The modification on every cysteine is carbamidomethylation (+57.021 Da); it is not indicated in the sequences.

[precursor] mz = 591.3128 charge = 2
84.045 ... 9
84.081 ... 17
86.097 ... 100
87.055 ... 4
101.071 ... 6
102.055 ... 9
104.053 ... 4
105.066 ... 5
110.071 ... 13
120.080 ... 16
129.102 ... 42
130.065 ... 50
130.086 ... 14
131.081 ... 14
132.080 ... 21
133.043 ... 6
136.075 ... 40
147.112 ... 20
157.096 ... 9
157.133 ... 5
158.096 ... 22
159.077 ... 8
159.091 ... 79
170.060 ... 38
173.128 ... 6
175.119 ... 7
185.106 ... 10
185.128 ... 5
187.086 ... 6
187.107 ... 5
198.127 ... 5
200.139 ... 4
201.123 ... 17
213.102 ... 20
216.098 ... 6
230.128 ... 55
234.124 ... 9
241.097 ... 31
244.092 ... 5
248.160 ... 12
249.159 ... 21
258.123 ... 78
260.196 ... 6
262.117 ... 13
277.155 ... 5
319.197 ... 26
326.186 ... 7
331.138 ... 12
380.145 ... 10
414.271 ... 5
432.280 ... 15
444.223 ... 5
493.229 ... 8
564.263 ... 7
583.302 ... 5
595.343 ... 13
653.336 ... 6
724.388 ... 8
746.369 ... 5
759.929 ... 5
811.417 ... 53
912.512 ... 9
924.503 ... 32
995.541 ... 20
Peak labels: 84.045 imm E-H2O; 84.081 imm K-NH3; 86.097 imm L/I; 102.055 imm E; 129.102 y1-H2O; 130.086 y1-NH3; 136.075 imm Y; 147.112 y1; 157.133 int. AI-CO; 159.091 imm W; 173.128 int. IS-CO; 185.128 int. AI; 201.123 int. IS; 230.128 a2; 248.160 y2; 249.159 int. YI-CO; 258.123 b2; 277.155 int. YI; 319.197 y3; 380.145 int. SEY; 414.271 y4-H2O; 432.280 y4; 493.229 int. ISEY; 595.343 y5; 724.388 y6; 811.417 y7; 924.503 y8; 995.541 y9
Top hit: WAISEYIATK (prob. 99%)
Mods: none; Molecular formula: C56H84N12O16; Monoisotopic mass: 1180.6128 Da; Error: -1.5 ppm; Bonds covered: 9 of 9; Organism: Homo sapiens; Residues the ladder does not order: none

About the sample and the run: The sample is from Homo sapiens. For these spectra the fragmentation method was HCD.